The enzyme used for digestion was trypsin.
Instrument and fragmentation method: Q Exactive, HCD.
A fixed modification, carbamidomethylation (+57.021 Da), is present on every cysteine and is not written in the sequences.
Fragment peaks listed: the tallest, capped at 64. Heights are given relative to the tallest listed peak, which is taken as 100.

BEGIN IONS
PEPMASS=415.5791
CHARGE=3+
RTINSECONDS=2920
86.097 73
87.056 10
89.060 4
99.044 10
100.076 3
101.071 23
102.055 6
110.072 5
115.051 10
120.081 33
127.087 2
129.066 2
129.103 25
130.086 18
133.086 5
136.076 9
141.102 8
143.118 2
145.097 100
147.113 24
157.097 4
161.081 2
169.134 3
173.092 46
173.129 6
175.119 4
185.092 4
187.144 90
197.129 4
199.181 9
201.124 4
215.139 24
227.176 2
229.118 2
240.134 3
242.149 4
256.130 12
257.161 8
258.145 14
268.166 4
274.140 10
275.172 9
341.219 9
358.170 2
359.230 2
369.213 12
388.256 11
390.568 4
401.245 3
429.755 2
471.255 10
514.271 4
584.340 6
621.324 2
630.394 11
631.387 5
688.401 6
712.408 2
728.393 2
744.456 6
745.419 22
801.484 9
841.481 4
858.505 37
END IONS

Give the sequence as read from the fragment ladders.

The precursor at m/z 415.5791, charge 3+, has a neutral mass of 1243.715 Da.

y ladder, starting at 19.018 for water plus a proton, read from the C-terminus:
y1 147.113: +128.095 = K
y2 275.172: +128.059 = Q
y3 388.256: +113.084 = L/I
y? 630.394: +242.138 = a gap (could be E + L/I, or K + N, in either order)
y? 745.419: +115.025 = D
y? 858.505: +113.086 = L/I
Mass difference, last y ion to MH+: 386.22 = a gap (residues unknown)

b series, read from the N-terminus, beginning at a proton (1.007):
b2 173.092: +172.085 = a gap (could be A + T, in either order)
b3 274.140: +101.048 = T

Joining the ladders at b 274.140 and y 858.505: 113.09 = L/I

Combined: [172.085 Da]TLLD[242.138 Da]LQK. These steps give only the mass of each gap. L = Leu or Ile.

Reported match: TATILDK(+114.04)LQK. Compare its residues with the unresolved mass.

172.085 Da is TA, whose residues add up to 172.085.
242.138 Da is K(+114.04), whose residues add up to 242.138.
Peptide mass: 1243.714 Da (calculated).

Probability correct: 0.99
Ions assigned:
mz,ion
147.113,y1
275.172,y2
388.256,y3
630.394,y4
745.419,y5
858.505,y6
429.755,y6²⁺
173.092,b2
274.140,b3
129.103,y1-H2O
130.086,y1-NH3
257.161,y2-H2O
258.145,y2-NH3
728.393,y5-NH3
841.481,y6-NH3
256.130,b3-H2O
369.213,b4-H2O
145.097,a2
187.144,int TI-CO
197.129,int TI-H2O
199.181,int IL-CO
201.124,int LD-CO
215.139,int TI
227.176,int IL
229.118,int LD
242.149,int LQ
358.170,int DK(+114.04)
471.255,int LDK(+114.04)
584.340,int ILDK(+114.04)
86.097,imm(L/I)
101.071,imm(Q)